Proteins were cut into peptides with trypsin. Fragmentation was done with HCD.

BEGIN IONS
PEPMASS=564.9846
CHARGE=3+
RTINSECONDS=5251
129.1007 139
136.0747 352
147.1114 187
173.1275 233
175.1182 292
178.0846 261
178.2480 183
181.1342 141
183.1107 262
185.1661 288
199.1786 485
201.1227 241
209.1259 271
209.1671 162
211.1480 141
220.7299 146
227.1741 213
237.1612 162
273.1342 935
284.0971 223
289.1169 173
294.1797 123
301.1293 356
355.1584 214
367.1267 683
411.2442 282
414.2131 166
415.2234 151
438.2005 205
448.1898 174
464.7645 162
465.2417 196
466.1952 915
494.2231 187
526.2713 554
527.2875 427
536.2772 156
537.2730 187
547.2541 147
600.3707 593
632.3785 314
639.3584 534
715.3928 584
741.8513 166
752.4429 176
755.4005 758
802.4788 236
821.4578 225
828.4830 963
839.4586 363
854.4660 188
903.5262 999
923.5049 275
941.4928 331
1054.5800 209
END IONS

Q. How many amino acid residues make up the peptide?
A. It has 14 residues.

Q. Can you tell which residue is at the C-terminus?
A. Arginine, symbol R.

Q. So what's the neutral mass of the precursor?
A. That works out to 1691.932 Da: (m/z − 1.00728) × 3.

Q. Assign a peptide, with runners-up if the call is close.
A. REQLLDVSLLDVHR
Probability: 99%
Also possible: none found

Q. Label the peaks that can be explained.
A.
* 175.1182 = y1
* 411.2442 = y3
* 414.2131 = b3
* 465.2417 = LDVH internal
* 526.2713 = y4
* 527.2875 = b4
* 639.3584 = y5
* 752.4429 = y6
* 755.4005 = b6
* 821.4578 = y7-H2O
* 839.4586 = y7
* 854.4660 = b7
* 923.5049 = b8-H2O
* 941.4928 = b8
* 1054.5800 = b9

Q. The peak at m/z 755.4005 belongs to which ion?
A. The peak at m/z 755.4005 is the ion b6, which here means the first 6 residues (REQLLD), charge 1+.

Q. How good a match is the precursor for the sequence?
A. With a calculated m/z of 564.9846, the error comes to +0.1 ppm.

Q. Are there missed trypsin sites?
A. The enzyme failed to cut after R1, giving a count of 1.